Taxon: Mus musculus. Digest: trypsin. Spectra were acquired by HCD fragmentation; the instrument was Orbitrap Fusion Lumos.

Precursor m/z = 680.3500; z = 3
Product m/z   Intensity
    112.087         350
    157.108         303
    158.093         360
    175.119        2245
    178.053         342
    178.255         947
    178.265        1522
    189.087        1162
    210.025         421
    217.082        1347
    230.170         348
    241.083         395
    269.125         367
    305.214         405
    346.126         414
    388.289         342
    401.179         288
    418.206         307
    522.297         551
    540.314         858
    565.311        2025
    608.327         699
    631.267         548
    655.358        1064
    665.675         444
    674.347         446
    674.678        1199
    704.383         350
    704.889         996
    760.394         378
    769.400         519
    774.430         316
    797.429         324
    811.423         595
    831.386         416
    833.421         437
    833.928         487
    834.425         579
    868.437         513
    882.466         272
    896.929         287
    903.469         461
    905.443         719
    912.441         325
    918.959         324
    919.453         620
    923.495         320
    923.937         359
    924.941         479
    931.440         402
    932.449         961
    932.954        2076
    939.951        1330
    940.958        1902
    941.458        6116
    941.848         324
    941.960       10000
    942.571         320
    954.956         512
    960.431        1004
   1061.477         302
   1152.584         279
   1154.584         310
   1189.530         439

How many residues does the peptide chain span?
It contains 14 residues.

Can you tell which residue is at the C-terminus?
R = arginine.

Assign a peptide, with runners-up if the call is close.
SEEERVTETQK[TMTpro]NER
ID confidence: firm, 99%

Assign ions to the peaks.
ion	m/z
Imm-R-17	112.087
y1-18	157.108
y1-17	158.093
y1	175.119
a2	189.087
b2	217.082
tag ion	305.214
b3	346.126
y3-17	401.179
y3	418.206
y6(2+)	540.314
y11(3+)	565.311
y12(3+)	608.327
b5	631.267
y8(2+)	655.358
prec-18(3+)	674.347
prec-17(3+)	674.678
y9(2+)	704.889
y10-17(2+)	774.430
b11(2+)	811.423
b7	831.386
b12(2+)	868.437
y12-17(2+)	903.469
b13(2+)	932.954
b8	960.431
b9	1061.477
b10	1189.530